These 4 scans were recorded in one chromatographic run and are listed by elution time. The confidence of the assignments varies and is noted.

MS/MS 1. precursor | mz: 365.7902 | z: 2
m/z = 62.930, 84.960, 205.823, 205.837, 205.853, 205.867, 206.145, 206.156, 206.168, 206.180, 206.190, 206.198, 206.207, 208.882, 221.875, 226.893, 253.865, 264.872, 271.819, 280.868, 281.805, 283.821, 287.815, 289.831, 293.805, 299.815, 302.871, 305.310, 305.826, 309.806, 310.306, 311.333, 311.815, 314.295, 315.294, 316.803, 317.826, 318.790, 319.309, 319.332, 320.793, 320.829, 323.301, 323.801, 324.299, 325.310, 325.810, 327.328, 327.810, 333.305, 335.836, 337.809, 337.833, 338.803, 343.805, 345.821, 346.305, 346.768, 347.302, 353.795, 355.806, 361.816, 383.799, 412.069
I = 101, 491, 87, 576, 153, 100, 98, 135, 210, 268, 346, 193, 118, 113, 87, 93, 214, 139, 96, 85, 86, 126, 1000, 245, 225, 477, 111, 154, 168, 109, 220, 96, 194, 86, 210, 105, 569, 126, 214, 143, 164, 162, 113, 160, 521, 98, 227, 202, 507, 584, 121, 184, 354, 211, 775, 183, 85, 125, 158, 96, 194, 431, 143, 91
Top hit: unknown
Measured neutral mass: 729.566 Da

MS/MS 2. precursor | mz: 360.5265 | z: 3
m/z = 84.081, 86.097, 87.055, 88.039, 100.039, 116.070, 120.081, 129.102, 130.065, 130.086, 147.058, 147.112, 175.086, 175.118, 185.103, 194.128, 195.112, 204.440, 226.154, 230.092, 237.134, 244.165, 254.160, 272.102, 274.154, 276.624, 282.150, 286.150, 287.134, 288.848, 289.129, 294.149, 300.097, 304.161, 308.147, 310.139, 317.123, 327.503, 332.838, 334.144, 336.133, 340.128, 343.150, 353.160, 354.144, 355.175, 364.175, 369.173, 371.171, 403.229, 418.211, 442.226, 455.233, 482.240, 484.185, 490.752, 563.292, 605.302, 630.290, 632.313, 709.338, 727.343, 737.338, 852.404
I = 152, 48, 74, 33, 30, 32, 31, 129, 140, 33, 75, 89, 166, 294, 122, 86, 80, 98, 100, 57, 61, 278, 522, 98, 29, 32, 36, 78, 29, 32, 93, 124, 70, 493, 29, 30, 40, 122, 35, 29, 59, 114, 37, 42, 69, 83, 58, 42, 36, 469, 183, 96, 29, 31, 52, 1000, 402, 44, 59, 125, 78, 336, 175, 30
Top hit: RPVPDNPER - 30%
Measured neutral mass: 1078.558 Da
Peak assignments: 175.118 is y1 +R | 304.161 is y2 +E | 630.290 is y5 +DNP | 727.343 is y6 +P | 364.175 is y6++ | 254.160 is b2 +RP | 286.150 is y2-H2O | 287.134 is y2-NH3 | 709.338 is y6-H2O | 237.134 is b2-NH3 | 274.154 is b5-H2O++ | 87.055 is immonium N | 88.039 is immonium D

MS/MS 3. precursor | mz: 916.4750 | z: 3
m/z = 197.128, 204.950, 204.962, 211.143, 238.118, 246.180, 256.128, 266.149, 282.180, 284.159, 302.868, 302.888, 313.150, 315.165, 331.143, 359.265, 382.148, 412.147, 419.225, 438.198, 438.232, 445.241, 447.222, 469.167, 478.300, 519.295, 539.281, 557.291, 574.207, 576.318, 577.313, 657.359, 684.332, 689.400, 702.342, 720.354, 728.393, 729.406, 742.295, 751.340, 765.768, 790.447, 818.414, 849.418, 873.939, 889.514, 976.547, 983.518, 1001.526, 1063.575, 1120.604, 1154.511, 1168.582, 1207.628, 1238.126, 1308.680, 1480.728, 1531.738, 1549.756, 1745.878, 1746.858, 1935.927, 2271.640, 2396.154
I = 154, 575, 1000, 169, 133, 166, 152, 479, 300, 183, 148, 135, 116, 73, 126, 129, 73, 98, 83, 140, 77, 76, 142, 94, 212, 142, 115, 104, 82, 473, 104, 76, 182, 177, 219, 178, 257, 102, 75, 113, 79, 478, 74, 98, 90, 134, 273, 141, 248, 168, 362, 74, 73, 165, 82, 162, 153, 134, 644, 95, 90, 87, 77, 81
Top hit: not identified
Measured neutral mass: 2746.403 Da

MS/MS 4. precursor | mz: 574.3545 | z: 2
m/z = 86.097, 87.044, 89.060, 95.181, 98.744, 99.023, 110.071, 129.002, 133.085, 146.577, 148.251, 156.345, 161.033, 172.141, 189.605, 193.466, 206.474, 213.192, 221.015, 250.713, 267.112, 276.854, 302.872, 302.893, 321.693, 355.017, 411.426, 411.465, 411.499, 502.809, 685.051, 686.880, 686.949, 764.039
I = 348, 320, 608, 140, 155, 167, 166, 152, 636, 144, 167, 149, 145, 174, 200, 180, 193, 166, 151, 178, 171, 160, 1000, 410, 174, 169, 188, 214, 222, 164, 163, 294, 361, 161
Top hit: no confident match
Measured neutral mass: 1146.694 Da

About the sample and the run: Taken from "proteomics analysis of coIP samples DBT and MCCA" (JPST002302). Sampled organism(s): Mus musculus. The sample: genotype: wild type; treatment: IgG control pull-down. Protein cleavage by trypsin. Acquisition details: instrument Q Exactive, fragmentation HCD.